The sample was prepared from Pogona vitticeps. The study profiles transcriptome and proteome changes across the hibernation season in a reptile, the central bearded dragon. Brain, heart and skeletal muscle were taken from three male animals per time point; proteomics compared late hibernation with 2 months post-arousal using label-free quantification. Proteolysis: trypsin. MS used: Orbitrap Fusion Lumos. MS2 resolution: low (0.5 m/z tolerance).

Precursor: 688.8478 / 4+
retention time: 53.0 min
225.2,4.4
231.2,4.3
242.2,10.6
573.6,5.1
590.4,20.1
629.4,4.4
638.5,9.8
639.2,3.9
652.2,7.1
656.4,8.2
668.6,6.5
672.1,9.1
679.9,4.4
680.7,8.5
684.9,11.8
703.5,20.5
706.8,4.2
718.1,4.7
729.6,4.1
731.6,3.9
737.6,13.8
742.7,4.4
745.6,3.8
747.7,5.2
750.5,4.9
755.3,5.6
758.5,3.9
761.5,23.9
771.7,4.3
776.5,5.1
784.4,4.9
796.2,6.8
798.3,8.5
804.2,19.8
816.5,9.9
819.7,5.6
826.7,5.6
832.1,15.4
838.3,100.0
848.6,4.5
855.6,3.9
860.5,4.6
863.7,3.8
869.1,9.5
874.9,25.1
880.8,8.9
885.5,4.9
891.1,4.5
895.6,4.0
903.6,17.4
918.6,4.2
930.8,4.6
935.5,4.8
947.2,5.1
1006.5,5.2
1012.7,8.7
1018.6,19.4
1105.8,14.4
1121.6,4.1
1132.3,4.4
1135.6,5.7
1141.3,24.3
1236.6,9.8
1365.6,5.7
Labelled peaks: 590.4: y5, 703.5: y6, 816.5: y7, 903.6: y8, 1018.6: y9, 638.5: y11^2+, 745.6: y13^2+, 1012.7: y17^2+, 1105.8: y19^2+, 737.6: y19^3+, 1141.3: y20^2+, 761.5: y20^3+, 880.8: y23^3+, 242.2: b2, 1135.6: b10, 885.5: y8-H2O, 225.2: b2-NH3, 804.2: b14^2+ or y21^3+, 832.1: y22-H2O^3+ or y22-NH3^3+
Peptide matches:
  LQTEAGEYSRQVDEKDSLISQLSR (0.99)
Mods: none
Monoisotopic mass: 2751.3675 Da
Explained intensity: 41%
Protein's organism: Pogona vitticeps
Measured neutral mass: 2751.362 Da